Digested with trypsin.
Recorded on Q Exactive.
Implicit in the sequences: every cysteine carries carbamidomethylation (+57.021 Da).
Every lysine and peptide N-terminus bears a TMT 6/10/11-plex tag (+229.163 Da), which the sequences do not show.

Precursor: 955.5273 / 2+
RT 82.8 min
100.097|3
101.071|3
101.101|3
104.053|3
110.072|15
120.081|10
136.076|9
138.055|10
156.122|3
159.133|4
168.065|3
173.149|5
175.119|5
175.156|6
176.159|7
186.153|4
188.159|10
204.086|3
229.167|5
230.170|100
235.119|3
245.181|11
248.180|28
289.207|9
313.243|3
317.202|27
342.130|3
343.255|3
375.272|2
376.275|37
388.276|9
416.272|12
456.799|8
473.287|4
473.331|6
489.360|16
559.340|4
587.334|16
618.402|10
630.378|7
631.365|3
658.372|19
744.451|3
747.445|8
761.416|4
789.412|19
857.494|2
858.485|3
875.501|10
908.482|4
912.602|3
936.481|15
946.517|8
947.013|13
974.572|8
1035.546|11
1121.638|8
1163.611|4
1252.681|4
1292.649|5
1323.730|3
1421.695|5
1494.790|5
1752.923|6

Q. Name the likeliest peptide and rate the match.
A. SVGNAMFVQEELK, 99%

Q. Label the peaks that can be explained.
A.
376.275 y1
489.360 y2
618.402 y3
747.445 y4
875.501 y5
974.572 y6
1121.638 y7
1252.681 y8
1494.790 y11
317.202 b1
416.272 b2
587.334 b4
658.372 b5
789.412 b6
936.481 b7
1035.546 b8
1163.611 b9
1292.649 b10
1421.695 b11
857.494 y5-H2O
289.207 a1
388.276 a2
559.340 a4
630.378 a5
761.416 a6
908.482 a7
946.517 p-H2O++
947.013 p-NH3++
101.071 imm Q
104.053 imm M
120.081 imm F
230.170 intact tag

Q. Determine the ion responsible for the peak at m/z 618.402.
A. What appears at m/z 618.402 is y3, namely the last 3 residues (ELK), charge 1+.